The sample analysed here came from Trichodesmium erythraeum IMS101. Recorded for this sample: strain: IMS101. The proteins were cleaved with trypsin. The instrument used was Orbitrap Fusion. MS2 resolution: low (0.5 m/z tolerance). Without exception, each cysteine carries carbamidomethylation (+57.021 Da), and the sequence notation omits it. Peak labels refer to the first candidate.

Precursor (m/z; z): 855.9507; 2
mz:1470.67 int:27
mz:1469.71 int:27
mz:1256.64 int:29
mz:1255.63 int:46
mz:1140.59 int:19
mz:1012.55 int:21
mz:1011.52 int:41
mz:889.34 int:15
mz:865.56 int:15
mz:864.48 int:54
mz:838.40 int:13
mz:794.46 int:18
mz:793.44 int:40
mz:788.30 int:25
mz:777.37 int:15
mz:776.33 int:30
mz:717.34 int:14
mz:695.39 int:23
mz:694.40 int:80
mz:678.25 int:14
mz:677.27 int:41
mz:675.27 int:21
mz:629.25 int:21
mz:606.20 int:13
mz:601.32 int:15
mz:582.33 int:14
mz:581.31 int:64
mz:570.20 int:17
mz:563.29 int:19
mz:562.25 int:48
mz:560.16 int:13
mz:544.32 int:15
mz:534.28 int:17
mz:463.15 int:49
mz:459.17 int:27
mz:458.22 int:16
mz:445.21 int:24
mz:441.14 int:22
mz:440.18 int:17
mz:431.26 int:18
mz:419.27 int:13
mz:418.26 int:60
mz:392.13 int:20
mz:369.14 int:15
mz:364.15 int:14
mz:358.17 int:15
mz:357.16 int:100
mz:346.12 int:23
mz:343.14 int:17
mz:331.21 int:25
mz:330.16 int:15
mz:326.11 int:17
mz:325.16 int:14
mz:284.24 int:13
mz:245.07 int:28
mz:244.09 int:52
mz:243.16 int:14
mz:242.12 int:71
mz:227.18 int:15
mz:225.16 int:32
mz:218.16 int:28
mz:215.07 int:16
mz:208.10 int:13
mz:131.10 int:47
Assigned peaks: 218.16 [y2 +AK], 331.21 [y3 +I], 418.26 [y4 +S], 581.31 [y5 +Y], 694.40 [y6 +L], 793.44 [y7 +V], 864.48 [y8 +A], 1011.52 [y9 +F], 1140.59 [y10 +E], 1255.63 [y11 +D], 1469.71 [y13 +DV], 242.12 [b2 +IQ], 357.16 [b3 +D], 225.16 [b2-NH3], 358.17 [b3 isotope], 419.27 [y4 isotope], 582.33 [y5 isotope], 695.39 [y6 isotope], 794.46 [y7 isotope], 865.56 [y8 isotope], 1012.55 [y9 isotope], 1256.64 [y11 isotope], 1470.67 [y13 isotope]
Leading candidate: IQDVDEFAVLYSIAK - very strong, 99%
Chemical formula: C79H123N17O25 | Monoisotopic mass: 1709.8876 Da | Precursor mass error: -0.4 ppm | Intensity explained: 50% | Backbone bonds with an ion: 12 of 14 | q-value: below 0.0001 | Neutral mass: 1709.887 Da | Order not shown by the fragments: I1-Q2, A14-K15